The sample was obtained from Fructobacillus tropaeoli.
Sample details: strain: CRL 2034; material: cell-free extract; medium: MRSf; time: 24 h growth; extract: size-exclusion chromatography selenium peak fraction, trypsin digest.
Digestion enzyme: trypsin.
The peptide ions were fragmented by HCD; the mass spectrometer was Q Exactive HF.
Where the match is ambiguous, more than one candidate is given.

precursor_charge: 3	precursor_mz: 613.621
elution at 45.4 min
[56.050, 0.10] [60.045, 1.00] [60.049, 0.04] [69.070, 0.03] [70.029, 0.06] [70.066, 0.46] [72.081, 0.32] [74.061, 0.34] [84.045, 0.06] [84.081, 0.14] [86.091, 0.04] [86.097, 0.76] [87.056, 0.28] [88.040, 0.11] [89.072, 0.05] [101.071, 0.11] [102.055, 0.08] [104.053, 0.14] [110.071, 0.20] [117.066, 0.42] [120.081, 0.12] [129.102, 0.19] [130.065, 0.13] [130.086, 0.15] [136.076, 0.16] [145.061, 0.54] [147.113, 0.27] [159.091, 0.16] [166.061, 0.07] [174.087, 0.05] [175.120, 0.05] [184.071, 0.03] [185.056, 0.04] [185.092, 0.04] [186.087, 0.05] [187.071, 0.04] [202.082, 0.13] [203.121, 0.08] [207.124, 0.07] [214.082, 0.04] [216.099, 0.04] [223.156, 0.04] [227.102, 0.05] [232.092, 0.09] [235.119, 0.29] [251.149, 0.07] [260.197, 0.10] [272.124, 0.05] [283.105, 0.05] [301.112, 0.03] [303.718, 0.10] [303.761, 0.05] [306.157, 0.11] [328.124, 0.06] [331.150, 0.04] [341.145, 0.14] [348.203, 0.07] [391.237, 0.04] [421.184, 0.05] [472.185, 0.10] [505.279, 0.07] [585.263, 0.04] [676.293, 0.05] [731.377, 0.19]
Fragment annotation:
m/z 60.045: a1
m/z 70.066: P immonium
m/z 74.061: y1^2+
m/z 84.045: E-18 immonium
m/z 84.081: K-17 immonium
m/z 86.097: L/I immonium
m/z 87.056: N immonium
m/z 88.040: D immonium
m/z 102.055: E immonium
m/z 104.053: M immonium
m/z 110.071: H immonium
m/z 117.066: a2
m/z 129.102: y1-18
m/z 130.086: y1-17
m/z 145.061: b2
m/z 147.113: y1
m/z 159.091: W immonium
m/z 174.087: int SN-28
m/z 184.071: int SN-18
m/z 202.082: int SN
m/z 207.124: int PH-28
m/z 214.082: b3-18
m/z 223.156: int HL-28
m/z 227.102: int PE
m/z 232.092: b3
m/z 235.119: int PH
m/z 251.149: int HL
m/z 260.197: y2
m/z 328.124: b4-18
m/z 341.145: int PEN
m/z 348.203: int PHL
m/z 391.237: y3
m/z 472.185: int PENM
m/z 505.279: y4
m/z 731.377: y6
Best match: SGSNPHLWNDPENMIK, 90%
PTMs: none
Molecular formula: C79H119N23O26S
Share of listed intensity explained: 77%
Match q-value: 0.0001
Taxon: Fructobacillus tropaeoli
Observed mass: 1837.841 Da